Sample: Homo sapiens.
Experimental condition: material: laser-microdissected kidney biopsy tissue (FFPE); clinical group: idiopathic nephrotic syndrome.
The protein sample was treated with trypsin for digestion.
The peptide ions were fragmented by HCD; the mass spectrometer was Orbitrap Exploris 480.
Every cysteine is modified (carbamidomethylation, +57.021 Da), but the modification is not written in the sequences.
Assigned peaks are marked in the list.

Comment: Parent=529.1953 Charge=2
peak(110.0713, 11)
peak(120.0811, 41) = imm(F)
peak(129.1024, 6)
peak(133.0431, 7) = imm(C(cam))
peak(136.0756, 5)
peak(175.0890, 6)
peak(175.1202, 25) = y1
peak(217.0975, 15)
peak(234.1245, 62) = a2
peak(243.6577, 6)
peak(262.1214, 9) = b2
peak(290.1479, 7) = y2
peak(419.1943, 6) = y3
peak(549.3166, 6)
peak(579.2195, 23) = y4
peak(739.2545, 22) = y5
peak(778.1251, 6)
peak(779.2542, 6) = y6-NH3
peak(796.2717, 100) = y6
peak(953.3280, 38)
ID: NFGCCEDR - 99%
PTMs: only the fixed ones; Monoisotopic mass: 1056.3753 Da; Error: +0.7 ppm; Share of listed intensity explained: 76%; Cleavages seen: 6 of 7; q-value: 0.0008; Residues the ladder does not order: N1-F2